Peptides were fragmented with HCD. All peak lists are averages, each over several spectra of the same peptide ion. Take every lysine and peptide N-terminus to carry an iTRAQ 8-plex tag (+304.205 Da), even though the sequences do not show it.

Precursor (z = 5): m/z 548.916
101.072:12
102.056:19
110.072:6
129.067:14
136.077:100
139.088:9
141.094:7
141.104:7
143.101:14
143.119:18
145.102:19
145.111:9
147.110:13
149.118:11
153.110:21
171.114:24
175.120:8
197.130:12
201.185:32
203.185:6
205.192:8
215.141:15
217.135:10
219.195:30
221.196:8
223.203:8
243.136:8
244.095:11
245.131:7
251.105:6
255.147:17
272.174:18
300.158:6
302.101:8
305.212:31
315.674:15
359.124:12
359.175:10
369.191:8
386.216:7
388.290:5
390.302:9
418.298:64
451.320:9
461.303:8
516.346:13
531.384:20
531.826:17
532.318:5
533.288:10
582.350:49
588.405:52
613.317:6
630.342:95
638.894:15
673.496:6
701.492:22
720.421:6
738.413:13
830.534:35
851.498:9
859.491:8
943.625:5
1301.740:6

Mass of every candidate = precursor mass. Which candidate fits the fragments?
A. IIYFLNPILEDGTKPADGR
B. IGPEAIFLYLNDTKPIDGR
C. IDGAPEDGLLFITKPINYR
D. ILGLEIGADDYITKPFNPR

D

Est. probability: 0.99
Fragment matches: y1 at 175.120 | y2 at 272.174 | y3 at 386.216 | y4 at 533.288 | y5 at 630.342 | y5^2 at 315.674 | y6^2 at 531.826 | y7^2 at 582.350 | y8^2 at 638.894 | y9^2 at 720.421 | b1 at 418.298 | b2 at 531.384 | b3 at 588.405 | b4 at 701.492 | b5 at 830.534 | b6 at 943.625 | b10 at 1301.740 | y2-NH3 at 255.147 | y3-NH3 at 369.191 | y5-NH3 at 613.317 | a1 at 390.302 | a4 at 673.496 | int(GA-CO) at 101.072 | int(GA) at 129.067 | int(LG-CO) at 143.119 | int(LG) at 171.114 | int(IT-H2O) at 197.130 | int(IT) at 215.141 | int(PF-CO) at 217.135 | int(LE) at 243.136 | int(GAD) at 244.095 | int(PF) at 245.131 | int(GLE) at 300.158 | int(ADD) at 302.101 | int(GADD) at 359.124 | int(PFN) at 359.175 | E immonium at 102.056 | Y immonium at 136.077 | whole tag at 305.212 | y6^2 M+1 at 532.318